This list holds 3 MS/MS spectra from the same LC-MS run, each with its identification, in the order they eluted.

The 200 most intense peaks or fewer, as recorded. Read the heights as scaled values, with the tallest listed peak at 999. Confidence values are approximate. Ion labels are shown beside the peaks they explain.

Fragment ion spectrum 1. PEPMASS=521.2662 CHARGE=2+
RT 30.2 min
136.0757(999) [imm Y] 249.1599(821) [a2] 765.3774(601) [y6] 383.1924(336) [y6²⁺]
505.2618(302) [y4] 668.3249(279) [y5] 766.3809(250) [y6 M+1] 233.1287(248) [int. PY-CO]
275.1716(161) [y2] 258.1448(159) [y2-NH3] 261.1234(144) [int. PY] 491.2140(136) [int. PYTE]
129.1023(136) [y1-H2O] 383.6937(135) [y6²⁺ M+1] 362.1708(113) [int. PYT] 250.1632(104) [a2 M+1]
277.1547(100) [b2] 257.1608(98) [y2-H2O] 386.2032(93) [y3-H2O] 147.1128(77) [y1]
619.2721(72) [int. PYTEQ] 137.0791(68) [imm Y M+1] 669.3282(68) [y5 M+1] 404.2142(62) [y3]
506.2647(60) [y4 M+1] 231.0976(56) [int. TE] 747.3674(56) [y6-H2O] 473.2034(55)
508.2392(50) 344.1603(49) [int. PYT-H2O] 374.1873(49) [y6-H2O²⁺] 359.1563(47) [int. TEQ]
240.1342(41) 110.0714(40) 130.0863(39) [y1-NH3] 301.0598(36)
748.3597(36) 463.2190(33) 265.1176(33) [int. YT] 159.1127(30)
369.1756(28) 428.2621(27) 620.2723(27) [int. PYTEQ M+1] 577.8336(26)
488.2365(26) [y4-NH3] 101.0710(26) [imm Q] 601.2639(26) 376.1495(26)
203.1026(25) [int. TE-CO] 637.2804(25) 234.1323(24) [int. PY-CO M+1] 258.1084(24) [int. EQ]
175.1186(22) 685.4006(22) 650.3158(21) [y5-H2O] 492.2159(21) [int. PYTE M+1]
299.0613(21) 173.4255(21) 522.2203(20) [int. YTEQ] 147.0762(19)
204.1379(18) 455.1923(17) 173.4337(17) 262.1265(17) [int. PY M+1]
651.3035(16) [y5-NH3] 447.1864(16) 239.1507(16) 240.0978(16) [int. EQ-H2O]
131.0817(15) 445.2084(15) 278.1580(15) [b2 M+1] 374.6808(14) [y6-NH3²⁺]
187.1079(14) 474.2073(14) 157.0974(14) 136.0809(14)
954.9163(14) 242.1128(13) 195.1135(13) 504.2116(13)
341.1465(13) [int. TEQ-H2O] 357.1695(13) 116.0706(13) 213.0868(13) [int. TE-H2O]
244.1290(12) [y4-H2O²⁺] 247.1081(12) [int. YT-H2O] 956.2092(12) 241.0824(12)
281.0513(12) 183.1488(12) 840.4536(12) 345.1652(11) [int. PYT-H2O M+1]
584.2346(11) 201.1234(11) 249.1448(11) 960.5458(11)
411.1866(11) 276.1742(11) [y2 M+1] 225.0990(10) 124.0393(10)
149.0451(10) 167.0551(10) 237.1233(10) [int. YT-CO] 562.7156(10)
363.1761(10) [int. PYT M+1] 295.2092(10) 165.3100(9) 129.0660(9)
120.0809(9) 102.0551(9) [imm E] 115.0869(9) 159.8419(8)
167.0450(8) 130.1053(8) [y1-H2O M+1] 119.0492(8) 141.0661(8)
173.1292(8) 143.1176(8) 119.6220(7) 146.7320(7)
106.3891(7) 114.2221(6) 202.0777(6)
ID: YLPYTEQK [0.95]
Chemical formula: C49H72N10O15; Error: -0.0 ppm; Explained intensity: 85%

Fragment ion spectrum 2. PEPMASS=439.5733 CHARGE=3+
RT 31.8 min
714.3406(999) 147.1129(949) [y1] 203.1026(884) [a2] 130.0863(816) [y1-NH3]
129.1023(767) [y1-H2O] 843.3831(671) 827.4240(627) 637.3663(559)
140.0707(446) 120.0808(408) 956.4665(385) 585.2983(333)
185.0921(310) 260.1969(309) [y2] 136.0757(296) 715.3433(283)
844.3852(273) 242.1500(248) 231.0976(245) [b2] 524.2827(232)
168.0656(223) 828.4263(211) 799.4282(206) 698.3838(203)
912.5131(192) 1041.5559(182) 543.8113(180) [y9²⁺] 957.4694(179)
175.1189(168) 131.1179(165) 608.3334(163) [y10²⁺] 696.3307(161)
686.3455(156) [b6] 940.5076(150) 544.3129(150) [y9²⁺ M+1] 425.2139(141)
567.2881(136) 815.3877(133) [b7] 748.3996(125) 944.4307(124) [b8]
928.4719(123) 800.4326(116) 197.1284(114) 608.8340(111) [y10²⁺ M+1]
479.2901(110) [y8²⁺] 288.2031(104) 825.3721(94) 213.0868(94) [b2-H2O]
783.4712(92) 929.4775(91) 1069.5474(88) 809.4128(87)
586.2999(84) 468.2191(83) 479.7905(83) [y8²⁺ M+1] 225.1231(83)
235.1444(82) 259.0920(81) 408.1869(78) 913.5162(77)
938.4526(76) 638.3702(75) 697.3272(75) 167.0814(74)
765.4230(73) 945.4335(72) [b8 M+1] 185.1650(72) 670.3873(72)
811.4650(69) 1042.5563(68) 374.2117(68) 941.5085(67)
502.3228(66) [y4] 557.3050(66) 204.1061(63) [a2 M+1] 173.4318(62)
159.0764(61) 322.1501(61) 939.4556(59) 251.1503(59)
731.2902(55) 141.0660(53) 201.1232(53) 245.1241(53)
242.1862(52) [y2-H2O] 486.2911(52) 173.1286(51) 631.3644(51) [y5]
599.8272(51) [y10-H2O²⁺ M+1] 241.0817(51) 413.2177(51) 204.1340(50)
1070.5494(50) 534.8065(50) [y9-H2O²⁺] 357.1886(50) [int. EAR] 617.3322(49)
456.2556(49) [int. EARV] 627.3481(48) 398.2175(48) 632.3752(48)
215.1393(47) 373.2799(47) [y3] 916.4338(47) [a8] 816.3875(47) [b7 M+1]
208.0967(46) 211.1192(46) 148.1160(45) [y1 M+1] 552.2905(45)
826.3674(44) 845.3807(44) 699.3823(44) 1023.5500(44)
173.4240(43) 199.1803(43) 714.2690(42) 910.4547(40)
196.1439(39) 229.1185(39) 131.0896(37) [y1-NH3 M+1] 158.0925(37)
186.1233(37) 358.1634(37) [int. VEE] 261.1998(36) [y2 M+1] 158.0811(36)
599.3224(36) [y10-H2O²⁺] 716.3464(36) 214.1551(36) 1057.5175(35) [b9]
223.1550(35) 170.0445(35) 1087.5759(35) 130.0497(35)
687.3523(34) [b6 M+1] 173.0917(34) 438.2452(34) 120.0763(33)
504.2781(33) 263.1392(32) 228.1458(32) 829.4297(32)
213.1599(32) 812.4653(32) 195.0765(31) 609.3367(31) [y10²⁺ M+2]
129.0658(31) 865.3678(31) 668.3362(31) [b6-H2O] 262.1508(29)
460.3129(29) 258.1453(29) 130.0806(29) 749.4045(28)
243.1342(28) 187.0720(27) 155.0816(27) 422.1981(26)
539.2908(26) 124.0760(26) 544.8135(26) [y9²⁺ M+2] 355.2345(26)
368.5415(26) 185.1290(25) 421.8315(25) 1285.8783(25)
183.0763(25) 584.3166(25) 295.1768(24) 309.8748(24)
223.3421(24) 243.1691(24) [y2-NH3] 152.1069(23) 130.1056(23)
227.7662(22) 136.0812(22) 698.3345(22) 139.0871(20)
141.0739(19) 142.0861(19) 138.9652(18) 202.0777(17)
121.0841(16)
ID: TEEARVEELIK [0.98]
Chemical formula: C56H97N15O21; Error: -0.2 ppm; Explained intensity: 31%

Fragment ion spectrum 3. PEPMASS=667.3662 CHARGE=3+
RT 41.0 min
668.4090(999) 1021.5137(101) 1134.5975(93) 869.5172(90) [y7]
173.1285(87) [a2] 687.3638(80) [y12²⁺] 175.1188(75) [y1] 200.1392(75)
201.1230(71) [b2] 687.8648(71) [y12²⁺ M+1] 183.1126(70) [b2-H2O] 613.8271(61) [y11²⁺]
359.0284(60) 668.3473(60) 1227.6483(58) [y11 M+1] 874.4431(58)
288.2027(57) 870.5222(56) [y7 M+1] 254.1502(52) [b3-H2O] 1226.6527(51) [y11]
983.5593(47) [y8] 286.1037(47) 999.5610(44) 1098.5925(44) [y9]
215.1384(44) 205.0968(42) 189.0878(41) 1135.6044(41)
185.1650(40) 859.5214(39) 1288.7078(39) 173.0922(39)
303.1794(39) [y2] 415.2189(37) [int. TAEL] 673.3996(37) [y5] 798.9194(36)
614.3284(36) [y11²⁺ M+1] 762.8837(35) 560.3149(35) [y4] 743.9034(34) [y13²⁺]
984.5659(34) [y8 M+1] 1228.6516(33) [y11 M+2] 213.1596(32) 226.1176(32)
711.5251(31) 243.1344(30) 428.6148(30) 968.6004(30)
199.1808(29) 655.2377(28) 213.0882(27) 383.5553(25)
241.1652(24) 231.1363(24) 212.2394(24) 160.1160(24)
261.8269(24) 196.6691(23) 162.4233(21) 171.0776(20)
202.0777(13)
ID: VTAELLFGADNPVLKEQR [0.99]
Chemical formula: C89H146N24O28; Error: +1.5 ppm; Explained intensity: 33%

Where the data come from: The sample was digested using trypsin. Precursors were fragmented using HCD; instrument: Orbitrap Fusion.